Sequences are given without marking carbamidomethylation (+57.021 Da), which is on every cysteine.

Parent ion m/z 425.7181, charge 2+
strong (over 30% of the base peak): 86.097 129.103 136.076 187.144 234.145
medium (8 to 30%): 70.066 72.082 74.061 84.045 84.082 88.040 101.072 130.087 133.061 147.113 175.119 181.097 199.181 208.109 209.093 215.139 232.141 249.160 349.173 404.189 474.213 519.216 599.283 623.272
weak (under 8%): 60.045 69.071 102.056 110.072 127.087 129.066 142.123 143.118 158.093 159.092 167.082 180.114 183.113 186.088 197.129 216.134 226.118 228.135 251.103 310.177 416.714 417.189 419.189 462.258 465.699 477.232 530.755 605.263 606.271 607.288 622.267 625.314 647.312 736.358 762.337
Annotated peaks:
S immonium: 60.045
P immonium: 70.066
Q-NH3 immonium: 84.045
K-NH3 immonium: 84.082
L/I immonium: 86.097
D immonium: 88.040
a1: 101.072
y1-H2O: 129.103
y1-NH3: 130.087
Y immonium: 136.076
y1: 147.113
b2-H2O: 208.109
b2-NH3: 209.093
y2-H2O: 216.134
b2: 226.118
y2: 234.145
y3: 349.173
parent-H2O^2: 416.714
y4: 462.258
b5-H2O: 599.283
y5: 625.314
Likeliest peptide: QPYIDSK
P(correct): 0.98
Mods: none | Theoretical neutral mass: 849.4232 Da | Precursor error: -1.9 ppm | Intensity explained: 54% | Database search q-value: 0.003 | From protein: Inactive dipeptidyl peptidase 10 (Dpp10, Q6NXK7) | Residues: 638-644 | Neutral mass: 849.422 Da | Stretches of unproven order: Q1-P2

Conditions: Material from Mus musculus was analysed. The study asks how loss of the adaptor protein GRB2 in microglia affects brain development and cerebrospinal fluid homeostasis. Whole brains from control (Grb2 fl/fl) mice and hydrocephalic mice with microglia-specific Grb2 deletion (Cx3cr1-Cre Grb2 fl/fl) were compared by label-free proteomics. The sample: material: whole brain; genotype: wild type (Grb2 fl/fl control). The peptides come from proteins digested with trypsin. Instrument: Q Exactive Plus; fragmentation: HCD.